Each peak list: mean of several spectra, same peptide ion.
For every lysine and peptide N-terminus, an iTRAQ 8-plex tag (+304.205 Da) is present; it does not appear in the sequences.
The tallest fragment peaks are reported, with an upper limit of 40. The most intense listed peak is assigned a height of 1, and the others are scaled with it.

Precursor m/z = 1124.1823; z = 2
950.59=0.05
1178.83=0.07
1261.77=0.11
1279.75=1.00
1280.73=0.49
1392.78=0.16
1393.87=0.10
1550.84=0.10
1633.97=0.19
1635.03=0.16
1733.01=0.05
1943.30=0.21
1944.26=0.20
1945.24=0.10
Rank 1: PLVLQIPIGAEDVFK
Confidence in the match: 0.90
Chemical formula: C92[13C]14H175N23[15N]2O27
Calculated mass: 2246.3500 Da
Share of listed intensity explained: 83%
Cleavages seen: 6 of 14
Source protein: Elongation factor G, chloroplastic (CPEFG, Q9SI75)
Position in protein: 245-259
Protein's organism: Arabidopsis thaliana
Assigned peaks: y9+ (1279.75), y9+ M+1 (1280.73), y12+ (1633.97), y10+ (1392.78), y12+ M+1 (1635.03), y9-H2O+ (1261.77), y10+ M+1 (1393.87), b12+ (1550.84), b8+ (1178.83), y13+ (1733.01), b6-H2O+ (950.59)

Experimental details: Taxon: Arabidopsis thaliana. Fragmented by CID. Fragment m/z values are accurate only to about 0.5.